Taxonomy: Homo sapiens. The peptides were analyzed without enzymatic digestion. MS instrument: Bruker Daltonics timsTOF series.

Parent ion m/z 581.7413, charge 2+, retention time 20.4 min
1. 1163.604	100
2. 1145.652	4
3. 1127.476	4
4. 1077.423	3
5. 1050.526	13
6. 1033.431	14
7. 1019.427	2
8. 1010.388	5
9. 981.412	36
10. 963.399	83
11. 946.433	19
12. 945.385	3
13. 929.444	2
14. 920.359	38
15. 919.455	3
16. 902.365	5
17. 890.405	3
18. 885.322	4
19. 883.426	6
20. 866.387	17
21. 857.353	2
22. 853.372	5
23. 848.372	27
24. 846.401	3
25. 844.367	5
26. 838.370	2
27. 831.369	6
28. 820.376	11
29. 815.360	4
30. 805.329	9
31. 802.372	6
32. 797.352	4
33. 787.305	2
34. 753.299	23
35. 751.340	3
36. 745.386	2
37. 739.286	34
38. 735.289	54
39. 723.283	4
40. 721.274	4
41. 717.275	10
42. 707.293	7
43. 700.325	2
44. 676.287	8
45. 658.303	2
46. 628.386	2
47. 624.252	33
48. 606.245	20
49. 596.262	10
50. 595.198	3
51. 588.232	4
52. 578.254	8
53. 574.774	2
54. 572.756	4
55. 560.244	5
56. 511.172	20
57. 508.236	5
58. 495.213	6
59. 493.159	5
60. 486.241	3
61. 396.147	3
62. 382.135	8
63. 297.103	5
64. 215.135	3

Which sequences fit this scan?
ELDEHELDY (very strong)

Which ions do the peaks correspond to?
215.135 (a2); 297.103 (y2); 382.135 (DEH internal); 396.147 (EHE internal); 495.213 (LDEH internal); 511.172 (DEHE internal); 572.756 (precursor-H2O^2); 596.262 (a5); 606.245 (b5-H2O); 624.252 (b5); 676.287 (y5); 735.289 (b6-H2O); 753.299 (b6); 787.305 (y6-H2O); 805.329 (y6); 848.372 (b7-H2O); 866.387 (b7); 902.365 (y7-H2O); 920.359 (y7); 963.399 (b8-H2O); 981.412 (b8); 1033.431 (y8)